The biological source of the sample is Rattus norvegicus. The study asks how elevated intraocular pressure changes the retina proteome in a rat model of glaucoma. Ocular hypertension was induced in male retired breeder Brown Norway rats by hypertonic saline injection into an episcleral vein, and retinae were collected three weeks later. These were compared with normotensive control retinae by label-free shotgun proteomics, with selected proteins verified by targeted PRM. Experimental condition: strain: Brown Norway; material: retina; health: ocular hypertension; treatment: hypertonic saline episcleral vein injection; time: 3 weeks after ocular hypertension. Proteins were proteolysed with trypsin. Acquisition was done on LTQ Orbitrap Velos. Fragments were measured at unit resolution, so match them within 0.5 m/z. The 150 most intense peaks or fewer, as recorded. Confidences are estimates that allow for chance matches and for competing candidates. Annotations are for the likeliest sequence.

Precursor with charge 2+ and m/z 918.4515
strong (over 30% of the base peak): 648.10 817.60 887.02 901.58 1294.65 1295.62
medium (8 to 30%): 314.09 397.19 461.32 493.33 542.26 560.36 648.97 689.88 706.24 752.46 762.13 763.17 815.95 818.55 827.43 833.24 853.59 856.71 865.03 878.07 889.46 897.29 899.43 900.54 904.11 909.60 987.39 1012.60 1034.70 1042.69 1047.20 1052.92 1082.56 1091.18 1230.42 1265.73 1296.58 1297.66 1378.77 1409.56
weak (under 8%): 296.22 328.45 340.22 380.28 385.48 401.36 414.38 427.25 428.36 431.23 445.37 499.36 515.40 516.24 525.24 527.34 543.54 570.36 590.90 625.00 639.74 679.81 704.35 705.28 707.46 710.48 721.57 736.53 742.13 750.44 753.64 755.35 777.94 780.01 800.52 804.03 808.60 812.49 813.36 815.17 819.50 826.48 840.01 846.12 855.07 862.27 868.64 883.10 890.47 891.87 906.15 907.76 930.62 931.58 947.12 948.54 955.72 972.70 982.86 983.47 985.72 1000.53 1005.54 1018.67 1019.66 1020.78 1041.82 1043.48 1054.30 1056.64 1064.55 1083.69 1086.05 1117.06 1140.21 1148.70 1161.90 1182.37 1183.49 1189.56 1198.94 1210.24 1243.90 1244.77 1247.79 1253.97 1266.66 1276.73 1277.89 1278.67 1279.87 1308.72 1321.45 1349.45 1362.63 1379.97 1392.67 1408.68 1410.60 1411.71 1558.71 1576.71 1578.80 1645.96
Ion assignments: 296.22 b3-H2O, 314.09 b3, 427.25 b4, 461.32 y4, 542.26 b5, 648.10 y11 2+, 752.46 y6, 753.64 y6 13C, 762.13 y13 2+, 817.60 y14-H2O 2+, 853.59 y7, 909.60 p-H2O 2+, 983.47 b9, 1064.55 y9-H2O, 1082.56 y9, 1083.69 y9 13C, 1276.73 y11-H2O, 1277.89 y11-H2O 13C, 1294.65 y11, 1295.62 y11 13C, 1392.67 y12-NH3, 1409.56 y12, 1410.60 y12 13C, 1558.71 b14-H2O, 1576.71 b14
Candidate: ALELDPDNDTYKSNLK
ID confidence: 0.99
Lower-ranked matches: none
Modifications: none; Chemical formula: C79H126N20O30; Precursor error: -3.5 ppm; From protein: Small glutamine-rich tetratricopeptide repeat-containing protein alpha (Sgta, O70593); Protein's organism: Rattus norvegicus; Observed mass: 1834.888 Da